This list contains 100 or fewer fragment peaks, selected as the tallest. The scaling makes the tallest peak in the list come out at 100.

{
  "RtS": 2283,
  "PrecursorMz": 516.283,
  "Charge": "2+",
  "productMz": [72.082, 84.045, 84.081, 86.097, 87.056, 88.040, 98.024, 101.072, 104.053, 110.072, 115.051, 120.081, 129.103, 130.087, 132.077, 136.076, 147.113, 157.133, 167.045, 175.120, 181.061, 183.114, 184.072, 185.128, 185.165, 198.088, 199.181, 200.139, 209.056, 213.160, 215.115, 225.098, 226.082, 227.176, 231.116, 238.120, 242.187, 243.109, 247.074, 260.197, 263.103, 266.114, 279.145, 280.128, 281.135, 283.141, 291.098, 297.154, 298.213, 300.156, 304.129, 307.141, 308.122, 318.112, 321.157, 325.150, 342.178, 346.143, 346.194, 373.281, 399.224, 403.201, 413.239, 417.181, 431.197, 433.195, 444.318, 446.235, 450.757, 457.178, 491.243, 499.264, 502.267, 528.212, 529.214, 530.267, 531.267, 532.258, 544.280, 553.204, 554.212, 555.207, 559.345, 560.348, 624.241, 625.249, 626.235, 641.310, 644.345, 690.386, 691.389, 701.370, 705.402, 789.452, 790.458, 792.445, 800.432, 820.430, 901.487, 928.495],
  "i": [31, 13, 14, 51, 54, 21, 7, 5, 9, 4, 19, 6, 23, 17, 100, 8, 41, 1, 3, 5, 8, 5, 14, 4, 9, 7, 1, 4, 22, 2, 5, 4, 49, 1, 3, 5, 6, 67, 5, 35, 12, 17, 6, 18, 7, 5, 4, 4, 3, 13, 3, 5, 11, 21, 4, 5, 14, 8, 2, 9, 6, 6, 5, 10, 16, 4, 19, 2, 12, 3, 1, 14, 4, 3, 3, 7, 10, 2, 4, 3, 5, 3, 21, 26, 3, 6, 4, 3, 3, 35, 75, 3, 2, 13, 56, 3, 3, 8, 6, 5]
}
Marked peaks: b(2) (243.11); a(1) (87.06); immonium L/I (86.10); b(2)-NH3 (226.08); y(1) (147.11); y(2) (260.20); y(6) (690.39); immonium V (72.08); y(1)-H2O (129.10); internal-MDA (318.11); y(5) (559.35); immonium D (88.04); y(4) (444.32); y(1)-NH3 (130.09); internal-MDAL (431.20); b(3) (342.18); immonium K-NH3 (84.08); y(7) (789.45); internal-DAL (300.16); immonium Q-NH3 (84.05); internal-VMDA (417.18); y(3) (373.28); immonium M (104.05); internal-VMD (346.14); y(2)-H2O (242.19); internal-DALL (413.24); a(2) (215.12); immonium Q (101.07); b(3)-NH3 (325.15); b(2)-H2O (225.10); internal-ALL (298.21)
First choice: NQVMDALLK
ID confidence: confident
PTMs: none
Formula: C44H78N12O14S
Calculated mass: 1030.5481 Da
Explained intensity: 50%
Bond coverage: 7 of 8
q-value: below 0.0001

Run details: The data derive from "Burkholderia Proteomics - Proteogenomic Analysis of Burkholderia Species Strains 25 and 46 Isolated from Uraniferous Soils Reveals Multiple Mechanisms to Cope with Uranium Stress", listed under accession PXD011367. The sample was prepared from Burkholderia sp. H5.7(2011). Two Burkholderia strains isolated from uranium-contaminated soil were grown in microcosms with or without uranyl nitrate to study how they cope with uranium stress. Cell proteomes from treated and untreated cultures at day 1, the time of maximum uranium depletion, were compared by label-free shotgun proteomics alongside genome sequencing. Experimental condition: strain: SRS-46; genome: SAMN08567954; material: cells; treatment: untreated (no uranium); dose: 0 µM uranium; time: 1 day; medium: 4 M medium with 0.04% yeast extract. Enzymatic digestion was performed using trypsin. MS/MS acquired on Q Exactive.